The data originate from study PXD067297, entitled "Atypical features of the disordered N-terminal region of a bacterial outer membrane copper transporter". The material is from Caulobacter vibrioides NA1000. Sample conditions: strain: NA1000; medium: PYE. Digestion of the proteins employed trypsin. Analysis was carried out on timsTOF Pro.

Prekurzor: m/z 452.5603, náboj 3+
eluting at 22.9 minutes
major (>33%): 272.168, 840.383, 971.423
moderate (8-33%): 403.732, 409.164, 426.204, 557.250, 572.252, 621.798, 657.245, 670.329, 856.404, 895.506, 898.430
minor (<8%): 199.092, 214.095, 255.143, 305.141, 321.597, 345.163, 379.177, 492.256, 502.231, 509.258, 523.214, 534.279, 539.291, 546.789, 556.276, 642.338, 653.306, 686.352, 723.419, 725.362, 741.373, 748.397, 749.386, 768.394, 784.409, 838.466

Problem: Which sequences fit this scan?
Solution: LMGRPDLADDPR [0.99]

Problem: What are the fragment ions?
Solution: y2 = 272.168, y4 = 502.231, y6 = 686.352, y8 = 898.430, y10++ = 556.276, y11++ = 621.798, b6 = 670.329, y2-NH3 = 255.143, b6-NH3 = 653.306, a6 = 642.338

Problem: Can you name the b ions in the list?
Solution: b6.